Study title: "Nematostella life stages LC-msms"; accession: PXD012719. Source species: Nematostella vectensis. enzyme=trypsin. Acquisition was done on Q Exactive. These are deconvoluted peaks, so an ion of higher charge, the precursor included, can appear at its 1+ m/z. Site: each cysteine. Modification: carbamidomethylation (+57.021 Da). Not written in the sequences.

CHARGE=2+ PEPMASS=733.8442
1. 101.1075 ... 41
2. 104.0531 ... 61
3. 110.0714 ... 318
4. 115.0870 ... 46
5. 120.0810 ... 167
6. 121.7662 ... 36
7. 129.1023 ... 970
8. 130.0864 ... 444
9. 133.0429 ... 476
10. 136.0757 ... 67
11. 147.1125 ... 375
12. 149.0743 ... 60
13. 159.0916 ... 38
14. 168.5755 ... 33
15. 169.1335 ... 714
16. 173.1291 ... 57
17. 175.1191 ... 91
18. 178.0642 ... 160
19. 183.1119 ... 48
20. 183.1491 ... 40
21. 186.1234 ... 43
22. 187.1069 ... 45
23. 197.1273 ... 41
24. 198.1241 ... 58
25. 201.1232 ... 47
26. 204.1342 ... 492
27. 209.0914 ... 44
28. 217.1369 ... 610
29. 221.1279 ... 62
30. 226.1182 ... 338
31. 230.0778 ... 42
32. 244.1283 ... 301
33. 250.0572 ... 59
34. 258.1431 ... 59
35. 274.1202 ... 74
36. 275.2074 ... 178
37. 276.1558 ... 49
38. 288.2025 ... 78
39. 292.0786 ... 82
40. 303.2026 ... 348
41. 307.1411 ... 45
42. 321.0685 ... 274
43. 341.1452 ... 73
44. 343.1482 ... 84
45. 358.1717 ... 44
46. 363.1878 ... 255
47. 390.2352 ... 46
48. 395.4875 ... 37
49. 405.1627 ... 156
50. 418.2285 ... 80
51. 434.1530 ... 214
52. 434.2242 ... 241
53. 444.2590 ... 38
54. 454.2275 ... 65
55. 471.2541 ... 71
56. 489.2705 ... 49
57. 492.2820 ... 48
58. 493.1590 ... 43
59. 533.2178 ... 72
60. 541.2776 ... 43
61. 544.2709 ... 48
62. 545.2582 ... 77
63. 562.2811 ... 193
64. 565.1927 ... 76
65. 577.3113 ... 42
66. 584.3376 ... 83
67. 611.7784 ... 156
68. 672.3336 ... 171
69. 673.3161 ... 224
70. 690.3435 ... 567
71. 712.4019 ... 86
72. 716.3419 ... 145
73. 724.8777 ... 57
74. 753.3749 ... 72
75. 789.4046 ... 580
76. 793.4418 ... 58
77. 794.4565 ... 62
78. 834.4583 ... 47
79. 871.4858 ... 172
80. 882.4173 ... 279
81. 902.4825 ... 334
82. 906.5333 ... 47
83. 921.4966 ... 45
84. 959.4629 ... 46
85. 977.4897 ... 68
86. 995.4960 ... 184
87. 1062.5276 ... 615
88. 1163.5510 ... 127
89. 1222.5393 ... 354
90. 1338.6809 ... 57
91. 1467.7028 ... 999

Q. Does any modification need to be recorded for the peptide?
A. No.

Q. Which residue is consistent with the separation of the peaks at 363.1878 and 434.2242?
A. Peak-to-peak difference 71.0364; matches alanine (A), residue mass 71.0371.

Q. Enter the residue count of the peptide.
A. 12 residues in total.

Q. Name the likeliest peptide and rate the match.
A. LMCCLVQQASEK (99%)

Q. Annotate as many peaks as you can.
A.
y1-H2O	129.1023
y9	1062.5276
a2	217.1369
y7	789.4046
y6	690.3435
imm(C(cam))	133.0429
y1-NH3	130.0864
y1	147.1125
y10	1222.5393
y8	902.4825
y3	363.1878
y4	434.2242
y6-NH3	673.3161
internal CCL	434.1530
y5	562.2811
y6-H2O	672.3336
y10++	611.7784
b3	405.1627
y5-NH3	545.2582
b4	565.1927
internal CCLV	533.2178
imm(M)	104.0531
y2-H2O	258.1431
y2	276.1558
y5-H2O	544.2709
imm(K)	101.1075